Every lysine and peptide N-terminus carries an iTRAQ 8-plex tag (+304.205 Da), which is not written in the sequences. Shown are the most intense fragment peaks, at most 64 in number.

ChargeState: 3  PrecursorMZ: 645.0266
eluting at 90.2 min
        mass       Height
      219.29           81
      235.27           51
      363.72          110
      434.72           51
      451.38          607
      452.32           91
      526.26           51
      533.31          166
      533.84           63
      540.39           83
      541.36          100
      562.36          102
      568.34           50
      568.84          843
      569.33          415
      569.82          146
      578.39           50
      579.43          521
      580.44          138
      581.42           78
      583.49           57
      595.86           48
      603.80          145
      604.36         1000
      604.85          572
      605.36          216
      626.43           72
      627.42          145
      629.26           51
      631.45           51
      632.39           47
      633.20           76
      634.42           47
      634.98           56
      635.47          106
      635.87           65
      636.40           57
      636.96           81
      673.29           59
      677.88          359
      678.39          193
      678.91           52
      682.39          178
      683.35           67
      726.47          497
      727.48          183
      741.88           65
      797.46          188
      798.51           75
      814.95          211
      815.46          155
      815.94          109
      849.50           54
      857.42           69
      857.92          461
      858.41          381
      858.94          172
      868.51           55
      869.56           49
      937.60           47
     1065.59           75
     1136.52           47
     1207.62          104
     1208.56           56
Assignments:
y1 +K	451.38
y2 +Q	579.43
y3 +F	726.47
y3++	363.72
y4 +A	797.46
y5 +A	868.51
y9++	626.43
b3 +EFT	682.39
b6 +PSA	937.60
b7 +Q	1065.59
b7++	533.31
b8 +A	1136.52
b8++	568.84
b9 +A	1207.62
b9++	604.36
b10++ +F	677.88
y2-NH3	562.36
y1 iso1	452.32
y2 iso1	580.44
b3 iso1	683.35
y3 iso1	727.48
y4 iso1	798.51
b9 iso1	1208.56
Best hit: EFTPSAQAAFQK
Probability correct: 0.99
Elemental formula: C74[13C]14H137N21[15N]2O25
Calculated monoisotopic mass: 1932.0566 Da
Measured neutral mass: 1932.058 Da
Residues whose order the peaks leave open: E1-T3, P4-A6

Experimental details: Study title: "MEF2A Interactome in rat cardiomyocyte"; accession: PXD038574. The sample was prepared from Rattus norvegicus. Sample conditions: strain: Sprague Dawley; material: primary neonatal cardiomyocytes; treatment: anti-Flag immunoprecipitation; medium: DMEM/F12 with 10% fetal bovine serum; mixed conditions: 3 Flag-MEF2A transfected and 3 non-transfected control IPs. Protease for the digest: trypsin. Acquisition details: instrument Orbitrap Fusion, fragmentation CID. MS2 resolution: low (0.5 m/z tolerance).